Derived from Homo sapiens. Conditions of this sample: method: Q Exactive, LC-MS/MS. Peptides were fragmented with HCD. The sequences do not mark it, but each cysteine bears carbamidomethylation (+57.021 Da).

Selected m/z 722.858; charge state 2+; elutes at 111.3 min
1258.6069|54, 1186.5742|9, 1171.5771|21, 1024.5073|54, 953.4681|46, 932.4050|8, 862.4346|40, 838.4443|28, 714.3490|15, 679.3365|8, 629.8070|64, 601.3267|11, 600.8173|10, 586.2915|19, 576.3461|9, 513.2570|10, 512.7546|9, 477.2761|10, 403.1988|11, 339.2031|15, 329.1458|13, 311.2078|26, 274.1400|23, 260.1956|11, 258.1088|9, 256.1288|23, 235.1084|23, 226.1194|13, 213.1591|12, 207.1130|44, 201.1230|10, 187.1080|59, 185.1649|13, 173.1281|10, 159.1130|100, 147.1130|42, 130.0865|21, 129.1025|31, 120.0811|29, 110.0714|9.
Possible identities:
- SVSFADDFVRSSK [confident, 99%]
Matched intensity: 77% | Bonds covered: 9 of 12 | From protein: Serpin H1 (SERPINH1, P50454) | Organism: Homo sapiens | Observed mass: 1443.701 Da | Stretches of unproven order: D7-F8, R10-S12
Ion assignments:
| m/z | ion |
|---|---|
| 147.1130 | y1 +K |
| 477.2761 | y4 +RSS |
| 576.3461 | y5 +V |
| 838.4443 | y7 +DF |
| 953.4681 | y8 +D |
| 1024.5073 | y9 +A |
| 512.7546 | y9(2+) |
| 1171.5771 | y10 +F |
| 586.2915 | y10(2+) |
| 1258.6069 | y11 +S |
| 629.8070 | y11(2+) |
| 679.3365 | y12(2+) +V |
| 187.1080 | b2 +SV |
| 274.1400 | b3 +S |
| 129.1025 | y1-H2O |
| 130.0865 | y1-NH3 |
| 256.1288 | b3-H2O |
| 403.1988 | b4-H2O |
| 159.1130 | a2 |
| 714.3490 | precursor-NH3(2+) |
| 207.1130 | int SF-CO |
| 235.1084 | int SF |
| 120.0811 | imm F |
| 513.2570 | y9(2+) 13C |